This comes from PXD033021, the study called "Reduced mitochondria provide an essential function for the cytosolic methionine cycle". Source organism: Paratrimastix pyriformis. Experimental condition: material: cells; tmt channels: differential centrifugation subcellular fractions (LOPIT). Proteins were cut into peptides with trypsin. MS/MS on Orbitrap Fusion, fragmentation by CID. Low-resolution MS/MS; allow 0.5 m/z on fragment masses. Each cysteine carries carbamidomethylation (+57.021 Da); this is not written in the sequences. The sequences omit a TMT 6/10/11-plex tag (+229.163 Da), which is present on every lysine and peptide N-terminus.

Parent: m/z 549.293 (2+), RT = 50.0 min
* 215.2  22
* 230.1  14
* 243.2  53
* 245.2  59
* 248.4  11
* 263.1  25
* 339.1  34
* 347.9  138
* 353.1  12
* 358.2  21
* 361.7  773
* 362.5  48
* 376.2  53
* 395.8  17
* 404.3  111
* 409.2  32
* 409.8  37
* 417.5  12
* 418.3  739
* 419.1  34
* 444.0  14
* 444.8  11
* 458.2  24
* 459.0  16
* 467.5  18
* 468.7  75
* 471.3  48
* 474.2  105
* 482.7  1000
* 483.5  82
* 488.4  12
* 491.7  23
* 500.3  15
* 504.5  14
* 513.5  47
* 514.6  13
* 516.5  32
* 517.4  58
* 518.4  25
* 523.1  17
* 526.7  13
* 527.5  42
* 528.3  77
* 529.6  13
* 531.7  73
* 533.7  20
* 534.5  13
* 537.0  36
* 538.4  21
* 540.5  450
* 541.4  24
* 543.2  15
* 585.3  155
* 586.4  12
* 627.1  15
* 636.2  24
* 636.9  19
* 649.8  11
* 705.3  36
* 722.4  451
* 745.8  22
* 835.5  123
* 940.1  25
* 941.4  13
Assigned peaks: 245.2 [y2-H2O], 263.1 [y2], 358.2 [b1], 361.7 [b4(2+) or y6-H2O(2+)], 376.2 [y3], 418.3 [b5(2+)], 471.3 [b2], 482.7 [b6(2+)], 540.5 [prec-H2O(2+)], 585.3 [b3], 586.4 [b3 13C], 722.4 [b4], 835.5 [b5]
ID: QINHIED 99%
Mods: only the fixed ones
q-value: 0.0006
From protein: Uncharacterized protein (PAPYR_8307, A0ABQ8UB12)
Position in protein: 62-68
Protein's organism: Paratrimastix pyriformis
Precursor neutral mass: 1096.571 Da
Residues whose order the peaks leave open: none